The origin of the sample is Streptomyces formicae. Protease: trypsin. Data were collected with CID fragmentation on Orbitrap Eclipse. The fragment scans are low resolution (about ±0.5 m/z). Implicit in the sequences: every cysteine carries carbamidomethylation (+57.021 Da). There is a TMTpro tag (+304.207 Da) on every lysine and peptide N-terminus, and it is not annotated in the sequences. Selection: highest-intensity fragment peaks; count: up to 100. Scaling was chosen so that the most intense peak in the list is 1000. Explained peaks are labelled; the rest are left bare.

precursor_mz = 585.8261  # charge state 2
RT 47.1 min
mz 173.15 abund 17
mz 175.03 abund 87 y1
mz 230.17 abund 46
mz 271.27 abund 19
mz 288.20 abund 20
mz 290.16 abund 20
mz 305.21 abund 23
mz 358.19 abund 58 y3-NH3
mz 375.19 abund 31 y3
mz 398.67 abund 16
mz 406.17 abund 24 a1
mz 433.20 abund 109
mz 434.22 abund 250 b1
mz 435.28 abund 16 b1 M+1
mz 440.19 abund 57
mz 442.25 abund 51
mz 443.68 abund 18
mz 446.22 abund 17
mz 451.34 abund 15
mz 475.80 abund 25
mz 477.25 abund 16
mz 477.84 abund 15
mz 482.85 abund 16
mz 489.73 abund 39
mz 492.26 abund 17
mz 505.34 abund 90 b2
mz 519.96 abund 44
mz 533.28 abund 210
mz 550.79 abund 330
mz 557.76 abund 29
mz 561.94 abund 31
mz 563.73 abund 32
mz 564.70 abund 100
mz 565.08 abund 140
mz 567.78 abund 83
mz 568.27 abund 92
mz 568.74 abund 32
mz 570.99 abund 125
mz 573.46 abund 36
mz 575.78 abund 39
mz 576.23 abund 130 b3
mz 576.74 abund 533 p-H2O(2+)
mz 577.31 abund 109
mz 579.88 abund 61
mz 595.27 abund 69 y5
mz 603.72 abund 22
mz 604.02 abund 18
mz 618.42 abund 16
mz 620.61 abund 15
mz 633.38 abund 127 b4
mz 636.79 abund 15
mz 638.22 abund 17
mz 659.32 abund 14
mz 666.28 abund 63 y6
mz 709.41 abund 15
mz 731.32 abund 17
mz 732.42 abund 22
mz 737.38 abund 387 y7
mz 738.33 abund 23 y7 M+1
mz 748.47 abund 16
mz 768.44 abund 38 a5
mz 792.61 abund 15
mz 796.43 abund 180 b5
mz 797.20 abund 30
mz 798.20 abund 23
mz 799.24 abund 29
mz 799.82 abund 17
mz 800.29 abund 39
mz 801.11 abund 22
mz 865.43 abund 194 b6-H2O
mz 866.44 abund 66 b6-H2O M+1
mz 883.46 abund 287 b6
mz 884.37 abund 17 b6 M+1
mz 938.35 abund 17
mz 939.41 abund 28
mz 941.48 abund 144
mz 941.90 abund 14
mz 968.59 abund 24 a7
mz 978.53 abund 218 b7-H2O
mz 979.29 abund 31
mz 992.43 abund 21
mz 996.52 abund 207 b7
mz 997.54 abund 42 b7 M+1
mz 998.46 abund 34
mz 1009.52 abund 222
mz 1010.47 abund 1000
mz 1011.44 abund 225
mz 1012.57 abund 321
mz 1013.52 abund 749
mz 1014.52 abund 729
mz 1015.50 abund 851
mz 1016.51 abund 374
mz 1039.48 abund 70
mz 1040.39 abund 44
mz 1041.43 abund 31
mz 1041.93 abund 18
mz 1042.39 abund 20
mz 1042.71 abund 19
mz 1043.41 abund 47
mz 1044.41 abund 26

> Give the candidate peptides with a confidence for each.
- EAAGYSIR (99%)